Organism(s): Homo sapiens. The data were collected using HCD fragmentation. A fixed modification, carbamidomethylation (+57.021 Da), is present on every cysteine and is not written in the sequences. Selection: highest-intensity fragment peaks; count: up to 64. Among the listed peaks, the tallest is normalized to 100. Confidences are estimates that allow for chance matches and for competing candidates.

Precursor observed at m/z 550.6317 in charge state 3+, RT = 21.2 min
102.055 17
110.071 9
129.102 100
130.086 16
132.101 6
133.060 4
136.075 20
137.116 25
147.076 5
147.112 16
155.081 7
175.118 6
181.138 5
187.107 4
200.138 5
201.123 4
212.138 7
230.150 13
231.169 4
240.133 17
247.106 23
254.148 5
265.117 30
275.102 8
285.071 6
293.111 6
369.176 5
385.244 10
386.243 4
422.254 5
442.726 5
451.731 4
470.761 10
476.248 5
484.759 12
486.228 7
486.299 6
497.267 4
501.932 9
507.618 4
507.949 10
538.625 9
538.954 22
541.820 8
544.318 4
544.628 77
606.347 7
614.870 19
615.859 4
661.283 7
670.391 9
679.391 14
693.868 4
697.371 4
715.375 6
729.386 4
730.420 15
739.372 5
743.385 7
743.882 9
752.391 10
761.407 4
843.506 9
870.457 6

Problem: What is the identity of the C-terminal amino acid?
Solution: K, lysine.

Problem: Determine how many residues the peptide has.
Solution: Peptide length = 13 residues.

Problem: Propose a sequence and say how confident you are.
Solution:
1. EYEKEKLNERLAK, 99%

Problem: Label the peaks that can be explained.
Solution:
- 147.112: y1
- 730.420: y6
- 843.506: y7
- 422.254: y7^2+
- 486.299: y8^2+
- 614.870: y10^2+
- 679.391: y11^2+
- 507.618: y12^3+
- 293.111: b2
- 752.391: b12^2+
- 129.102: y1-H2O
- 130.086: y1-NH3
- 200.138: y2-H2O
- 201.123: y2-NH3
- 541.820: y9-H2O^2+
- 670.391: y11-H2O^2+
- 275.102: b2-H2O
- 661.283: b5-H2O
- 451.731: b7-H2O^2+
- 743.385: b12-H2O^2+
- 743.882: b12-NH3^2+
- 102.055: a1
- 265.117: a2
- 544.628: p-H2O^3+
- 136.075: immonium Y